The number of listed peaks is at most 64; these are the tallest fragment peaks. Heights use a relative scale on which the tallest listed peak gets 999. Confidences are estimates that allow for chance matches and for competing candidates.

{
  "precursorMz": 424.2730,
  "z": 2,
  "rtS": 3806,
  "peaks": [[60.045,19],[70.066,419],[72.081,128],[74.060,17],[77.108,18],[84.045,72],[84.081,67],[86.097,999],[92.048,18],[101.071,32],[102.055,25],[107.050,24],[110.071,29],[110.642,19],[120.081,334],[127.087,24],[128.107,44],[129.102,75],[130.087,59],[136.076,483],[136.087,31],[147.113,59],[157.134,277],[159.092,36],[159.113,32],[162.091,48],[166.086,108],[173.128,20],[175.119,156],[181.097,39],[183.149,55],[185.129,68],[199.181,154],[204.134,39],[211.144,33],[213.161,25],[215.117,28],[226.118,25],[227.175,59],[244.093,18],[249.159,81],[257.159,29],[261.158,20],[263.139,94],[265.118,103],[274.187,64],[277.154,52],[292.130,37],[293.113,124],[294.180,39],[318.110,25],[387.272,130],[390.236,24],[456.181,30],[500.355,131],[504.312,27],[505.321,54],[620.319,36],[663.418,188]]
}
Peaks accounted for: {"86.097": "imm(L/I)", "136.076": "imm(Y)", "157.134": "a2", "663.418": "y5", "175.119": "y1", "199.181": "int LL-CO", "500.355": "y4", "387.272": "y3", "72.081": "imm(V)", "249.159": "int LY-CO", "185.129": "b2", "274.187": "y2", "227.175": "int LL", "277.154": "int LY", "257.159": "y2-NH3", "213.161": "int LV", "390.236": "int LYL"}
Putative peptide: ALYLLVR
Match confidence: near certain, 98%
Mods: none
Chemical formula: C41H70N10O9
Calculated monoisotopic mass: 846.5327 Da
Precursor error: -1.5 ppm
Backbone bonds with an ion: 5 of 6
Taxon: Homo sapiens
Observed mass: 846.531 Da
Residues whose order the peaks leave open: A1-L2

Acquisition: Source species: Homo sapiens. The peptides result from digestion with trypsin. Spectra were recorded on Q Exactive HF using HCD fragmentation.